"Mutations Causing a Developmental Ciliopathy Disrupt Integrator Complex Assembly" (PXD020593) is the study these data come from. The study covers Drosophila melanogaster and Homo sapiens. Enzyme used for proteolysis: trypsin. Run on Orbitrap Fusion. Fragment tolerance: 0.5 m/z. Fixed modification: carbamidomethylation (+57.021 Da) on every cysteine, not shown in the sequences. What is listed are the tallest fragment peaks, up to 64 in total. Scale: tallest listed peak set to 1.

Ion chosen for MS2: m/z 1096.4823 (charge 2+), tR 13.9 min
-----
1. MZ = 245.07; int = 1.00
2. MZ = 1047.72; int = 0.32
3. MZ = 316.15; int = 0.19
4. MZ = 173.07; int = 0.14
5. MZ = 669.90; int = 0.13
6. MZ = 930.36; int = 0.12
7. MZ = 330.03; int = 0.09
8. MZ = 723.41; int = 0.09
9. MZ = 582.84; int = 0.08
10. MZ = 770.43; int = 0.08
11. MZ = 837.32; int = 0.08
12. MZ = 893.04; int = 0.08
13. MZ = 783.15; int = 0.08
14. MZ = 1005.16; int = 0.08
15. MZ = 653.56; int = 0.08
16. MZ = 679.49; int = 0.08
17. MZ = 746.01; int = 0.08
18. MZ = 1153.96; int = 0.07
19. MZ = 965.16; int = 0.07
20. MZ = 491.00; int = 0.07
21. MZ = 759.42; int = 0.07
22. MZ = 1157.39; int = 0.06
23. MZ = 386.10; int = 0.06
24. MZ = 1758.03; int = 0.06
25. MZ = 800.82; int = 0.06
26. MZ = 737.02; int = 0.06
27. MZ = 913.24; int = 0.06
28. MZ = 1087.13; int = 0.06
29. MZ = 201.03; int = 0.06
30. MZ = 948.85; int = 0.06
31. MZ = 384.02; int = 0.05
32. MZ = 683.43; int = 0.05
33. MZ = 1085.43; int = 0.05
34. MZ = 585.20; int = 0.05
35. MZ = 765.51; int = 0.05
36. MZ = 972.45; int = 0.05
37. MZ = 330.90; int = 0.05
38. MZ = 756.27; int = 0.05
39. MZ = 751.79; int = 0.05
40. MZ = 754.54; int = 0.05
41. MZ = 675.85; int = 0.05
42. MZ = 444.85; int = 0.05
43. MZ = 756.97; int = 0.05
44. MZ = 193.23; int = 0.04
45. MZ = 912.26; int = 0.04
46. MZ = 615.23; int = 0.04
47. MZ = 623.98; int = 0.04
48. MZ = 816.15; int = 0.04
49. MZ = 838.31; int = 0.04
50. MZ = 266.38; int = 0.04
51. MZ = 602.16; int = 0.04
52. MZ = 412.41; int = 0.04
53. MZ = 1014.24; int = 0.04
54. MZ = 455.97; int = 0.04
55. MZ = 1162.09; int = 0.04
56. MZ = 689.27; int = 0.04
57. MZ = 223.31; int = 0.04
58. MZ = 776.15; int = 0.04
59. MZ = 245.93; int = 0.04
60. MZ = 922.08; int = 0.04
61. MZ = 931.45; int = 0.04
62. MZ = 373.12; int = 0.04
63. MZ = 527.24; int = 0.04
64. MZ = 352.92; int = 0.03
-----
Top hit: KDSNTAENANASATATAEEAPE
Assignment confidence: probable, 90%
Alternatives: none found
Mods: none
Calculated mass: 2190.9513 Da
Share of listed intensity explained: 27%
Cleavages seen: 2 of 21
From protein: DNA polymerase epsilon subunit 3 (Chrac-14, Q9V444)
Organism: Drosophila melanogaster
Observed mass: 2190.950 Da
Stretches of unproven order: K1-E19, P21-E22
Fragment ions:
* 245.07 = y2
* 316.15 = y3
* 913.24 = b9-18
* 930.36 = b19-17^2+ or b19-18^2+